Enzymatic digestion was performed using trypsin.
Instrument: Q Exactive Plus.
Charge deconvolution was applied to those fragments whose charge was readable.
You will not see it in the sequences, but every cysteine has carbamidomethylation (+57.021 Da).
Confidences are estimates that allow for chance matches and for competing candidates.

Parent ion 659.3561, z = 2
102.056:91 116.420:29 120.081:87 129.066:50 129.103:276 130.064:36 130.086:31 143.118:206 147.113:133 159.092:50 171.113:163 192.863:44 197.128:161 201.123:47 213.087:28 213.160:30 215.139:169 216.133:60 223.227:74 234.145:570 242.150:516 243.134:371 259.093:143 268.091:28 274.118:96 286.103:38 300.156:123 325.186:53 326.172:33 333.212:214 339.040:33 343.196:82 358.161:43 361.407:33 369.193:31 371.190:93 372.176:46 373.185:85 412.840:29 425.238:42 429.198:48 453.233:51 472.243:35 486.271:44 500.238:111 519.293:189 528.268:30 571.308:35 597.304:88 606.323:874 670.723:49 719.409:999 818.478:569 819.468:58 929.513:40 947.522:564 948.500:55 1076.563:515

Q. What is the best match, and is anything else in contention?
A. AGLEEVISWVSK
Conf.: 0.99

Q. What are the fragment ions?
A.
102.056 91 imm. E
116.420 29 unassigned
120.081 87 unassigned
129.066 50 b2
129.103 276 y1-H2O
130.064 36 unassigned
130.086 31 y1-NH3
143.118 206 internal-GL-CO
147.113 133 y1
159.092 50 imm. W
171.113 163 internal-GL
192.863 44 unassigned
197.128 161 unassigned
201.123 47 internal-IS
213.087 28 unassigned
213.160 30 internal-VI
215.139 169 internal-LE-CO
216.133 60 y2-H2O
223.227 74 unassigned
234.145 570 y2
242.150 516 b3
243.134 371 internal-LE
259.093 143 internal-EE
268.091 28 unassigned
274.118 96 internal-SW
286.103 38 unassigned
300.156 123 internal-GLE
325.186 53 unassigned
326.172 33 unassigned
333.212 214 y3
339.040 33 unassigned
343.196 82 a4
358.161 43 internal-EEV
361.407 33 unassigned
369.193 31 unassigned
371.190 93 b4
372.176 46 internal-LEE
373.185 85 internal-SWV
412.840 29 unassigned
425.238 42 unassigned
429.198 48 internal-GLEE
453.233 51 unassigned
472.243 35 a5
486.271 44 internal-VISW
500.238 111 b5
519.293 189 y4
528.268 30 unassigned
571.308 35 unassigned
597.304 88 unassigned
606.323 874 y5
670.723 49 unassigned
719.409 999 y6
818.478 569 y7
819.468 58 unassigned
929.513 40 y8-H2O
947.522 564 y8
948.500 55 unassigned
1076.563 515 y9

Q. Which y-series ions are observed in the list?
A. y1, y2, y3, y4, y5, y6, y7, y8 and y9.